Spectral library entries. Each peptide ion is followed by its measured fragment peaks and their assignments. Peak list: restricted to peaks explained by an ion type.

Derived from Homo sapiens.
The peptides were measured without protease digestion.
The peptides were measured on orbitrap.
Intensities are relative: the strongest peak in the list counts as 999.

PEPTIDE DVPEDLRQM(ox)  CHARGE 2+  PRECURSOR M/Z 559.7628
84.045 | 100 = immonium E-H2O
86.097 | 573 = immonium L/I
101.071 | 97 = immonium Q
102.055 | 126 = immonium E
166.053 | 363 = y1
187.108 | 825 = a2
197.128 | 29 = internal VP
199.108 | 240 = internal PE-CO
215.102 | 93 = b2
227.103 | 233 = internal PE
277.085 | 35 = y2-NH3
294.113 | 38 = y2
294.146 | 73 = b3-H2O
342.129 | 53 = internal PED
443.712 | 42 = y7-H2O²⁺
450.212 | 55 = y3
563.298 | 291 = y4
614.325 | 58 = y5-CH4SO
678.326 | 431 = y5
807.361 | 518 = y6
840.424 | 223 = y7-CH4SO
904.416 | 999 = y7
Chance of being right: 99%

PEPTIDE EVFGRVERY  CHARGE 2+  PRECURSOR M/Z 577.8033
84.045 | 18 = immonium E-H2O
102.055 | 25 = a1
112.087 | 12 = immonium R-NH3
120.081 | 129 = immonium F
136.076 | 52 = immonium Y
182.082 | 22 = y1
201.124 | 205 = a2
211.107 | 29 = b2-H2O
229.119 | 68 = b2
321.156 | 26 = y2-NH3
338.182 | 39 = y2
467.231 | 12 = y3
566.293 | 39 = y4
568.794 | 15 = precursor-H2O²⁺
762.387 | 119 = y6-NH3
817.417 | 49 = b7
909.457 | 193 = y7-NH3
973.527 | 78 = b8
1025.552 | 30 = y8
1154.599 | 999 = precursor
Chance of being right: 99%

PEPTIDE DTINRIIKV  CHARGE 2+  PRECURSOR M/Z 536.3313
84.082 | 289 = immonium K-NH3
86.097 | 999 = immonium L/I
118.087 | 54 = y1
189.087 | 182 = a2
217.082 | 160 = b2
229.154 | 64 = y2-NH3
246.181 | 335 = y2
312.157 | 45 = b3-H2O
600.310 | 215 = b5
685.399 | 101 = a6
713.396 | 329 = b6
742.493 | 220 = y6
798.486 | 325 = a7
826.479 | 701 = b7
855.577 | 106 = y7
954.569 | 41 = b8
1071.646 | 239 = precursor
Chance of being right: 99%